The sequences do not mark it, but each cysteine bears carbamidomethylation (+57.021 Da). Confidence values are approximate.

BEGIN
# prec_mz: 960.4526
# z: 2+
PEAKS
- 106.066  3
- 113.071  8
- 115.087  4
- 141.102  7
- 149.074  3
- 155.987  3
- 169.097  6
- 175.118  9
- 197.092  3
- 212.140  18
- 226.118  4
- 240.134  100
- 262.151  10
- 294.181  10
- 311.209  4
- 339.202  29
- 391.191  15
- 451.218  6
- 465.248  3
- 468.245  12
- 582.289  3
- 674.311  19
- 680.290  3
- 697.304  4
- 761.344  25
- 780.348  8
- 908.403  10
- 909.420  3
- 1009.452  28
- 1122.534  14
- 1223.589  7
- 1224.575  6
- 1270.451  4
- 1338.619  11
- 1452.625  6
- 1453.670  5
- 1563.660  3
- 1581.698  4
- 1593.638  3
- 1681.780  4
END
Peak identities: 141.102 -> PA-CO internal | 169.097 -> PA internal | 175.118 -> y1 | 212.140 -> a2 | 240.134 -> b2 | 262.151 -> y2 | 311.209 -> a3 | 339.202 -> b3 | 391.191 -> y3 | 451.218 -> b4-NH3 | 468.245 -> b4 | 582.289 -> b5 | 674.311 -> y6 | 680.290 -> b6-NH3 | 697.304 -> b6 | 761.344 -> y7 | 780.348 -> b7-H2O | 908.403 -> y8 | 1009.452 -> y9 | 1122.534 -> y10 | 1223.589 -> y11 | 1338.619 -> y12 | 1581.698 -> y14
Top hit: [+26.0157]-VNVENDTLTFSPADESR (confidence 0.80)

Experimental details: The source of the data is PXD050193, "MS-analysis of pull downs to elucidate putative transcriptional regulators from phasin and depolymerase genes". The specimen is from Cupriavidus necator H16. Biotinylated promoter DNA on streptavidin magnetic beads pulled down proteins from French-press lysates. Eluates were separated by SDS-PAGE, then in-gel reduced, alkylated and trypsin-digested, and desalted on C18 StageTips. Analysis used a 50 cm C18 nanoLC column on a Q Exactive HF, DDA top10 HCD. Sample details: strain: Re2058/pCB113 (derived from H16); material: promoter pull-down eluate from crude protein extract; medium: mineral salts medium with canola oil and urea; treatment: promoter DNA pull-down. Digestion protease: trypsin. MS used: Q Exactive HF. Fragments with a clear isotope pattern were recalculated as singly charged ions.